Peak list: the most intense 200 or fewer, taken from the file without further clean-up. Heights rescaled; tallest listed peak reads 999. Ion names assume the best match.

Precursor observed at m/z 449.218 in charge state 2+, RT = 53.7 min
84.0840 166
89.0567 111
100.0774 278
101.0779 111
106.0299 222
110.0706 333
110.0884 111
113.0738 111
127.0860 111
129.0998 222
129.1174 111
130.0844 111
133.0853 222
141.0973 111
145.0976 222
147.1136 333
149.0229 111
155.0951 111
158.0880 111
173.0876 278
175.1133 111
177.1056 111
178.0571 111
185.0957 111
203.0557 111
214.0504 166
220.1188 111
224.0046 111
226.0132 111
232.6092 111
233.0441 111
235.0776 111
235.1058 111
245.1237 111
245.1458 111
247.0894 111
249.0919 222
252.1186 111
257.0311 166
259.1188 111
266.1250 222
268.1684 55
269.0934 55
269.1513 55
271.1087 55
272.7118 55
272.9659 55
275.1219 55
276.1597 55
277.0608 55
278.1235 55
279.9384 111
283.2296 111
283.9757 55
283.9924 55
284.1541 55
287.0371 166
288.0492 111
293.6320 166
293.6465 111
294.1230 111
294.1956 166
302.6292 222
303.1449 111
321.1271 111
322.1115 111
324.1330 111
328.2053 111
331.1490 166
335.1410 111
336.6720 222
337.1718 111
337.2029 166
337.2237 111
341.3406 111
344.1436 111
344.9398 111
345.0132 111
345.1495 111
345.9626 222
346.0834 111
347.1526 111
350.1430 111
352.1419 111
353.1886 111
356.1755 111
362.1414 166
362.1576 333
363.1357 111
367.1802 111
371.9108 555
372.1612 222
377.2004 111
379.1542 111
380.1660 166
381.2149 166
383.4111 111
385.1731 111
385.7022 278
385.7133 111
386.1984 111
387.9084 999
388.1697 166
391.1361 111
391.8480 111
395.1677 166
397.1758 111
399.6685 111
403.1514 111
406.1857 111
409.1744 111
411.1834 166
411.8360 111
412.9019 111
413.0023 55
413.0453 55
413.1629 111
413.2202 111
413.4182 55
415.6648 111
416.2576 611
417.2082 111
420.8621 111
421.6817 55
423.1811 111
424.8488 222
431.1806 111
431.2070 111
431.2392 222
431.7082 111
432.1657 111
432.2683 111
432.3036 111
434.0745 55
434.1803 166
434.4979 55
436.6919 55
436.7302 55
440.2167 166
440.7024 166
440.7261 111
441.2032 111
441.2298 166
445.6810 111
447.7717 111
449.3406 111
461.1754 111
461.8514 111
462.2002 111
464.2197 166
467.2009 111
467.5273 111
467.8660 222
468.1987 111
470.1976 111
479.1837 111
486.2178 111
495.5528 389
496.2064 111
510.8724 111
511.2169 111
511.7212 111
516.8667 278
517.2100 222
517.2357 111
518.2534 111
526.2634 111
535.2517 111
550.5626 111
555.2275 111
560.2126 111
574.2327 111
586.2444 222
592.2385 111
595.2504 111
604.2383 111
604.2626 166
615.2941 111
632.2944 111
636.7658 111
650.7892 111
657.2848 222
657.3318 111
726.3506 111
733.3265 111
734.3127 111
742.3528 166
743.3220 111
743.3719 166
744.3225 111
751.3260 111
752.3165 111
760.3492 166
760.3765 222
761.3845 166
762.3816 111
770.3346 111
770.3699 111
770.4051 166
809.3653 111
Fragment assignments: 147.1136 (y1 +K), 381.2149 (y3 +SF), 760.3765 (y6 +QNH), 266.1250 (b2 +HQ), 380.1660 (b3 +N), 517.2357 (b4 +H), 259.1188 (b4++), 604.2626 (b5 +S), 302.6292 (b5++), 751.3260 (b6 +F), 129.0998 (y1-H2O), 130.0844 (y1-NH3), 615.2941 (y5-NH3), 742.3528 (y6-H2O), 362.1576 (b3-H2O), 363.1357 (b3-NH3), 586.2444 (b5-H2O), 293.6320 (b5-H2O++), 294.1230 (b5-NH3++), 733.3265 (b6-H2O), 734.3127 (b6-NH3), 440.2167 (precursor-H2O++), 440.7024 (precursor-NH3++), 467.2009 (internal QNHS), 486.2178 (internal NHSF), 84.0840 (immonium K-NH3), 110.0706 (immonium H), 440.7261 (precursor-H2O++ iso1), 441.2032 (precursor-NH3++ iso1), 761.3845 (y6 iso1), 762.3816 (y6 iso2)
Candidate peptides:
1) HQNHSFK [0.99]
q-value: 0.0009 | From protein: Ribosomal protein uS12 methylthiotransferase RimO (rimO, O25434) | Position in protein: 362-368 | Species: Helicobacter pylori

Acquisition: Sample conditions: organism: Helicobacter pylori. Digestion protease: trypsin.